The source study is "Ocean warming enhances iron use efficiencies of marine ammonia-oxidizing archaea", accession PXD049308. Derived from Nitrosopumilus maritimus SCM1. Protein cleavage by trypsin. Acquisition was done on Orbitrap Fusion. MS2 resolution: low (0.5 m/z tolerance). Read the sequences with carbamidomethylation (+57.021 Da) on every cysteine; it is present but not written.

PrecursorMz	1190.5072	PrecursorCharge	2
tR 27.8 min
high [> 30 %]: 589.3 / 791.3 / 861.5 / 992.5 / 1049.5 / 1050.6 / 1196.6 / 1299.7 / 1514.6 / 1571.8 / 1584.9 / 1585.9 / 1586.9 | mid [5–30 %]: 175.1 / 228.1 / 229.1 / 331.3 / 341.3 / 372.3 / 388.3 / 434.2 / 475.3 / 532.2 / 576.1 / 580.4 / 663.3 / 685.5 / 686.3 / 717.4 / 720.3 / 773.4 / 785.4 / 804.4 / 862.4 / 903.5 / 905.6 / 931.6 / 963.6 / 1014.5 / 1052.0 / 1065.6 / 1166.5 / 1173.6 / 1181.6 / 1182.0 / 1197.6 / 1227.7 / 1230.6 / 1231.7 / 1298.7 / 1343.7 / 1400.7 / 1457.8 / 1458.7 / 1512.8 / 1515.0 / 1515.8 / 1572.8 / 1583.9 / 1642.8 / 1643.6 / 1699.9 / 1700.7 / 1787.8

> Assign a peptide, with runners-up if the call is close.
* GGYGGSDSGAGGGGFFGMGSQGGSGGVR (prob. 99%)

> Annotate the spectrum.
1049.5: y12
1571.8: y18
861.5: y10
1196.6: y13
589.3: y7
992.5: y11
791.3: b10-H2O
1514.6: y17
1050.6: y12 13C
1572.8: y18 13C
1457.8: y16
1699.9: y20
1400.7: y15
331.3: y3
804.4: y9
1181.6: prec-H2O^2
1642.8: y19
862.4: y10 13C
1197.6: y13 13C
1052.0: y25^2
175.1: y1
475.3: y5
532.2: y6
1166.5: b15-H2O
717.4: y8
1700.7: y20 13C
1014.5: y24-H2O^2
1343.7: y14
388.3: y4
1458.7: y16 13C
720.3: b9-H2O
663.3: b8-H2O or y14-H2O^2

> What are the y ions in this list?
y1, y3, y4, y5, y6, y7, y8, y9, y10, y11, y12, y13, y14, y15, y16, y17, y18, y19, y20 and y25.